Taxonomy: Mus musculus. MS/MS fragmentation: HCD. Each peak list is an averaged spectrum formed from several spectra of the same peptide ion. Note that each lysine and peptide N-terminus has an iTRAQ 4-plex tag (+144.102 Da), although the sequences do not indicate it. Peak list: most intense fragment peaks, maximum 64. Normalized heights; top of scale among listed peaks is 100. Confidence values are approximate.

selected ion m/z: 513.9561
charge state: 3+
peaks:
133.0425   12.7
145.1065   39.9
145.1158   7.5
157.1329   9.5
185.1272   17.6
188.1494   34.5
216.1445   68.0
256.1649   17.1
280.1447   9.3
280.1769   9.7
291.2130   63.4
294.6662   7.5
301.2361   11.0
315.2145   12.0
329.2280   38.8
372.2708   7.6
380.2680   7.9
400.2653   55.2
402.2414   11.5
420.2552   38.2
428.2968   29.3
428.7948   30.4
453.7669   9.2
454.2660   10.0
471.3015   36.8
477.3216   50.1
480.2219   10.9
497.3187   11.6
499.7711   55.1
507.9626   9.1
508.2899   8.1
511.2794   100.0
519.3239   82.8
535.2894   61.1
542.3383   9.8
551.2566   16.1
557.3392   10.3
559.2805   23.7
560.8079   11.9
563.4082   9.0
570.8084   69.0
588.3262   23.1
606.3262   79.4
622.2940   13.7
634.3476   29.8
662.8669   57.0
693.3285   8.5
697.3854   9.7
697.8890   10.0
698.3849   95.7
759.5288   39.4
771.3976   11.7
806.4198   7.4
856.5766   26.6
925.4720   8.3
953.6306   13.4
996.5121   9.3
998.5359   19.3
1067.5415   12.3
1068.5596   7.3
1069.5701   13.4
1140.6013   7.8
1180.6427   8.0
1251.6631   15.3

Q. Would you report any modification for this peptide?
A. Yes. Modification list: phosphorylation on Y8.

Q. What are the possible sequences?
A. AIAAAHTY[Phospho]LLK
Estimated confidence: very high
Alternatives: none close

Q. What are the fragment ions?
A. {"606.33": "y9²⁺", "570.81": "y8²⁺", "216.14": "b1", "291.21": "y1", "535.29": "y7²⁺", "662.87": "y10²⁺", "400.27": "b3", "499.77": "y6²⁺", "329.23": "b2", "471.30": "b4", "188.15": "a1", "998.54": "y6", "185.13": "internal IA", "256.16": "internal IAA", "1069.57": "y7", "301.24": "a2", "542.34": "b5", "157.13": "internal IA-CO", "280.14": "internal AAH", "507.96": "precursor-H2O³⁺", "508.29": "precursor-NH3³⁺", "1140.60": "y8", "372.27": "a3"}